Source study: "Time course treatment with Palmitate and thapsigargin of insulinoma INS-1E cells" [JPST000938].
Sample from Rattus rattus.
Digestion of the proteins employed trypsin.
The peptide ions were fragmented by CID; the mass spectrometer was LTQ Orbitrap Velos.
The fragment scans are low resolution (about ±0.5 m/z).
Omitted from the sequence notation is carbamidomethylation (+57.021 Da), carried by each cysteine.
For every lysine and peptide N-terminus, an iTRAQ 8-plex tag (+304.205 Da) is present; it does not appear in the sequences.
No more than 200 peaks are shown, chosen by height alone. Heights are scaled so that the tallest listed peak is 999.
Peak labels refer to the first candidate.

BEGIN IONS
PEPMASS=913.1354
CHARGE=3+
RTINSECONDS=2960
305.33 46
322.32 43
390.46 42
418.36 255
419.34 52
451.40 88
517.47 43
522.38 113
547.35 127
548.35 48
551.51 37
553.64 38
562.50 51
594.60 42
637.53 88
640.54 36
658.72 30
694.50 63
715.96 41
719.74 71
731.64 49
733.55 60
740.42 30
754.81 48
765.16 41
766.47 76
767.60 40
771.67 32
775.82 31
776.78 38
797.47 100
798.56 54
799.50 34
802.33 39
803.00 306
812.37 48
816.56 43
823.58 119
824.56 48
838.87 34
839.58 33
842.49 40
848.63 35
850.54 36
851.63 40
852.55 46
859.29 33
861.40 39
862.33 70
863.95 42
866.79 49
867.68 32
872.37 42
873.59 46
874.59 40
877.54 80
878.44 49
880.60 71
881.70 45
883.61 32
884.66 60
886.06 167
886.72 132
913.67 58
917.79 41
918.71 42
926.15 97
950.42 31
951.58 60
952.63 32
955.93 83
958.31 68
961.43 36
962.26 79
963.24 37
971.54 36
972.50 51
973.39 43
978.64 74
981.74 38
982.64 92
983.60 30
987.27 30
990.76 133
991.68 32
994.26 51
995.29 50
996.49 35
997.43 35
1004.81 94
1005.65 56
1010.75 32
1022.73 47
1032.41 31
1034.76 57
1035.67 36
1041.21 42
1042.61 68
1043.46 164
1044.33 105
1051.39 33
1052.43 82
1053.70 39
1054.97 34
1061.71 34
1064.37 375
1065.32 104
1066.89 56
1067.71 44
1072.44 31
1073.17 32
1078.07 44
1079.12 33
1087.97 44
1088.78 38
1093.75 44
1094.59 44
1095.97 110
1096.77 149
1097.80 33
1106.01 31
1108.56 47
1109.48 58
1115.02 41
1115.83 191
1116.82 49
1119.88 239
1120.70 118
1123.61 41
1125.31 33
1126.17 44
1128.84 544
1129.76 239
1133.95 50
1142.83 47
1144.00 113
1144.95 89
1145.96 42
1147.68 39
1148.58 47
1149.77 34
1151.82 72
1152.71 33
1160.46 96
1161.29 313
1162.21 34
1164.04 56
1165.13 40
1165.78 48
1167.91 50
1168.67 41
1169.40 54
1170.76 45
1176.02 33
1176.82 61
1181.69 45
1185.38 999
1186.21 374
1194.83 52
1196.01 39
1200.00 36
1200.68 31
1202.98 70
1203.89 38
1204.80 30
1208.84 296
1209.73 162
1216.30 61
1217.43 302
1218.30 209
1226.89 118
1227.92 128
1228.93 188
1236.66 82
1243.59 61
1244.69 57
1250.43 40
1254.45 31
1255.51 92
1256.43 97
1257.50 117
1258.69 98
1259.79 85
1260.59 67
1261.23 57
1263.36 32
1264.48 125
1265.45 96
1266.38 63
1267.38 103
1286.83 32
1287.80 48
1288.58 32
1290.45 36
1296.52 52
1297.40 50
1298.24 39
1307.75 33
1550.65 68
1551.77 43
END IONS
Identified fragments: y3+ 451.40 | y19++ 1095.97 | y20++ 1160.46 | b1+ 418.36 | b2+ 547.35 | b3+ 694.50 | b4+ 823.58 | b5+ 951.58 | b6+ 1052.43 | b7+ 1165.78 | b8+ 1236.66 | b9+ 1307.75 | b18++ 1144.00 | b19++ 1208.84 | b1+ iso1 419.34 | b2+ iso1 548.35 | b4+ iso1 824.56
Peptide: IEFEQTLAANEQAGPINREM(+15.99)R
Conf.: highly likely
Formula: C109[13C]7H189N34[15N]O39S | Calculated mass: 2736.3808 Da | Matched intensity: 11% | Backbone bonds with an ion: 11 of 20 | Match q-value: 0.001 | Observed mass: 2736.384 Da